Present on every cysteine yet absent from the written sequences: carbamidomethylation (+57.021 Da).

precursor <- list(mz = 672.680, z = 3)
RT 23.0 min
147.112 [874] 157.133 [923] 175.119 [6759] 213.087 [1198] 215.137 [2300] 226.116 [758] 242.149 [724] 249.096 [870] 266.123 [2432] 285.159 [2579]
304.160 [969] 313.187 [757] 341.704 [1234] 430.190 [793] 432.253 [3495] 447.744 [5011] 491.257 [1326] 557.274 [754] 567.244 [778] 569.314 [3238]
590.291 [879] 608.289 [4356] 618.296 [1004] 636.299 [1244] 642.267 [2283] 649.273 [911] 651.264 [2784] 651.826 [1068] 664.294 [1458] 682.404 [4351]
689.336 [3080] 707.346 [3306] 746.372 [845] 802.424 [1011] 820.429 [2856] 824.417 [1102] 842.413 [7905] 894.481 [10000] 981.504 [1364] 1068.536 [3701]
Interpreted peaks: y1 (175.119) | int. PD (213.087) | a2 (215.137) | int. LQ (242.149) | int. QH (266.123) | y4 2+ (285.159) | y2 (304.160) | int. QAL (313.187) | y5 2+ (341.704) | y3 (432.253) | y7 2+ (447.744) | y8 2+ (491.257) | y4 (569.314) | y10-NH3 2+ (590.291) | b5-H2O (618.296) | b5 (636.299) | y5 (682.404) | b6-H2O (689.336) | b6 (707.346) | y13-NH3 2+ (746.372) | b7-H2O (802.424) | b7 (820.429) | y7 (894.481) | y8 (981.504) | y9 (1068.536)
Match: ELQHQALQSSPDLHKER [very strong]
Elemental formula: C85H138N28O29
Bond coverage: 11 of 16
Protein: Nck-associated protein 1 (DPMN_007431, A0A9D4MXC6)
Position in protein: 324-340
Taxon: Dreissena polymorpha

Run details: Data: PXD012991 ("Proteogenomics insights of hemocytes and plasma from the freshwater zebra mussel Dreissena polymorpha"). Sample origin: Dreissena polymorpha. Cleavage enzyme: trypsin. Source instrument: Q Exactive.